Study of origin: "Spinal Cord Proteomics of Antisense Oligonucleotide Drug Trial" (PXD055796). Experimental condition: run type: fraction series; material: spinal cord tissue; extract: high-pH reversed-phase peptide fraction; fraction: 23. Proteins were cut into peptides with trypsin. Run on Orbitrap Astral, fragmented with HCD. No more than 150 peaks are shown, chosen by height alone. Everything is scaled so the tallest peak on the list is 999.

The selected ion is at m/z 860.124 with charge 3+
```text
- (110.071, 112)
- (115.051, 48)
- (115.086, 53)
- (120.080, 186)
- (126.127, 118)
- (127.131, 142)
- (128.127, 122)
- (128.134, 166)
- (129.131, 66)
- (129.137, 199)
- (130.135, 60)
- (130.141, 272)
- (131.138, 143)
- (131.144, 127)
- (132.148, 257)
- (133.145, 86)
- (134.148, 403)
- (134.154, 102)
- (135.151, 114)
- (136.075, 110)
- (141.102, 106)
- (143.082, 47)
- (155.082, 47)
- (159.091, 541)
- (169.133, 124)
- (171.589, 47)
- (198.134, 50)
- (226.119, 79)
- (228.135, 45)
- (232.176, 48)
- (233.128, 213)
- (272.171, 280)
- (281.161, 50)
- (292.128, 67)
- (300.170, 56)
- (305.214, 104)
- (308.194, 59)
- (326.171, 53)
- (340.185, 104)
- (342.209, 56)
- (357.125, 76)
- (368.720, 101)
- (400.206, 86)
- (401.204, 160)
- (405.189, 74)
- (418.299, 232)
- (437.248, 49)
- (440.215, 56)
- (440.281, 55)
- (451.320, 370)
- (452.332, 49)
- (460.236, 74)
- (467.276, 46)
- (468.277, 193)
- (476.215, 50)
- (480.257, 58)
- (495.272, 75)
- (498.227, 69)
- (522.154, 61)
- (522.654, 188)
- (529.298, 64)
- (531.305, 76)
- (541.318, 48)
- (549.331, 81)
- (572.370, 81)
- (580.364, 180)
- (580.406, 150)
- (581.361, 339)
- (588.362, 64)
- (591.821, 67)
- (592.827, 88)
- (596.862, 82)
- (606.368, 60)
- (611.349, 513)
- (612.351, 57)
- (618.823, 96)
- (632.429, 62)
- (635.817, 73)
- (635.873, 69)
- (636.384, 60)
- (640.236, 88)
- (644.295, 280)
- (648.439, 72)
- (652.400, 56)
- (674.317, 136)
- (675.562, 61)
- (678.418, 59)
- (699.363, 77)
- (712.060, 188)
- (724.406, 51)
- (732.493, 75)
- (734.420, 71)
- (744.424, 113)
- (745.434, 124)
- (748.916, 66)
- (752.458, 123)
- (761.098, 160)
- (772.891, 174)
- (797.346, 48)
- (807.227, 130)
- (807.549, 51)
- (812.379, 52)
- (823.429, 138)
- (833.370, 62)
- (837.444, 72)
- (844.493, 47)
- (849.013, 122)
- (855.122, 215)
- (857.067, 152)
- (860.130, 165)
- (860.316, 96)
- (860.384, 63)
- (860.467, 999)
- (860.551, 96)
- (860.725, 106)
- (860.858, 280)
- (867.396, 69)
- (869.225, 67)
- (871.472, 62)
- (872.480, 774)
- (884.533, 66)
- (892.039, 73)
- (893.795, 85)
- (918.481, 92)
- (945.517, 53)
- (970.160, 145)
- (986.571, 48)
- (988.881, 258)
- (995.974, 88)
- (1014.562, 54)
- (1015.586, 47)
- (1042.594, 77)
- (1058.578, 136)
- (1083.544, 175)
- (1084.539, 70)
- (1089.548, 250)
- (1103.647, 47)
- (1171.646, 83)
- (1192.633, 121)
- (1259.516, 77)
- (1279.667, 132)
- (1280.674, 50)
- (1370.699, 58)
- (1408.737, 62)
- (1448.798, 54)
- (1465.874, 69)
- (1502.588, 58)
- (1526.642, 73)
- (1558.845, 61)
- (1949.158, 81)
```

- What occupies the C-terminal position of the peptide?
  R, that is, arginine.

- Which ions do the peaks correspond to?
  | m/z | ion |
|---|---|
| 272.171 | y2 +PR |
| 611.349 | y5 +PLE |
| 823.429 | y7 +PD |
| 1083.544 | y9 +PY |
| 1279.667 | y11 +PV |
| 468.277 | b1 +(tmtpro)-Y |
| 581.361 | b2 +L |
| 744.424 | b3 +Y |
| 872.480 | b4 +Q |
| 1171.646 | b6 +WL |
| 440.281 | a1 |
| 844.493 | a4 |
| 860.130 | parent 3+ |
| 226.119 | int GAP |
| 326.171 | int DPL |
| 340.185 | int PLE |
| 136.075 | immonium Y |
| 159.091 | immonium W |
| 305.214 | tag ion |
| 126.127 | reporter ion |
| 127.131 | reporter ion |
| 128.127 | reporter ion |
| 128.134 | reporter ion |
| 129.131 | reporter ion |
| 129.137 | reporter ion |
| 130.135 | reporter ion |
| 130.141 | reporter ion |
| 131.138 | reporter ion |
| 131.144 | reporter ion |
| 132.148 | reporter ion |
| 133.145 | reporter ion |
| 134.148 | reporter ion |
| 134.154 | reporter ion |
| 135.151 | reporter ion |
| 612.351 | y5 M+1 |
| 1084.539 | y9 M+1 |
| 1280.674 | y11 M+1 |

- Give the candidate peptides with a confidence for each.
  (tmtpro)-YLYQWLGAPVPYPDPLEPR
Estimated confidence: 0.99

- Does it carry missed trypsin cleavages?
  Zero.

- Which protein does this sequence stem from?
  Osteocalcin (BGLAP, P02818), residues 52 to 70.